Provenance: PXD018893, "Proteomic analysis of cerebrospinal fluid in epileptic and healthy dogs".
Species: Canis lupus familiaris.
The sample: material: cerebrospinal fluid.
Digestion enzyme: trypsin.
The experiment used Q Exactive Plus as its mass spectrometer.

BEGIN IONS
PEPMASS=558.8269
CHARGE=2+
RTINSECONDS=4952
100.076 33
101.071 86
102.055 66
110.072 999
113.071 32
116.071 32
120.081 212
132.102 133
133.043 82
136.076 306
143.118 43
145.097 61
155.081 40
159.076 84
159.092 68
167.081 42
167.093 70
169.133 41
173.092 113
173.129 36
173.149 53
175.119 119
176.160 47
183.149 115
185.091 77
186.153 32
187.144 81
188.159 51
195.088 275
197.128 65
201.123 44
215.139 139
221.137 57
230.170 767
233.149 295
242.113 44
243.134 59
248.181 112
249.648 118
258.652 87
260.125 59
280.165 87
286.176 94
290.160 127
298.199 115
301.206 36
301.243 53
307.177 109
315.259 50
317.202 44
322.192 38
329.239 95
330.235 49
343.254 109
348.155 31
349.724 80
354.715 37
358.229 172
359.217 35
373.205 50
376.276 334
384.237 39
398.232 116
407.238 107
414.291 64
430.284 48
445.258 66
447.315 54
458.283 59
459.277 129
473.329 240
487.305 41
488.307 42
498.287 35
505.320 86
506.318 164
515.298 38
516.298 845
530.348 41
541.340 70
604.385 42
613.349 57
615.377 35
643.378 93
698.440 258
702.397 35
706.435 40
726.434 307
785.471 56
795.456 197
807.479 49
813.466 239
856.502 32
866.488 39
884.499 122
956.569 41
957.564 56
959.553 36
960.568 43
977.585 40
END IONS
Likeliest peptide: (+229.16)-QTGPISATL, firm, 99%
Mods: a TMT 6/10/11-plex tag on the N-terminus
Precursor mass error: +0.3 ppm
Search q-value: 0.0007
Source protein: Fibulin-5 (FBLN5, A0A8C0M0J8)
Residues: 396-404
Taxon: Canis lupus
Measured neutral mass: 1115.639 Da
Fragment annotation:
* 101.07 = imm. Q
* 132.10 = y1
* 215.14 = y2-H2O
* 230.17 = intact tag
* 233.15 = y2
* 242.11 = internal-SAT-H2O
* 260.13 = internal-SAT
* 286.18 = y3-H2O
* 330.24 = a1
* 358.23 = b1
* 373.21 = y4-H2O
* 459.28 = b2
* 488.31 = a3
* 498.29 = b3-H2O
* 516.30 = b3
* 613.35 = b4
* 698.44 = a5
* 726.43 = b5
* 785.47 = a6
* 795.46 = b6-H2O
* 813.47 = b6
* 866.49 = b7-H2O
* 884.50 = b7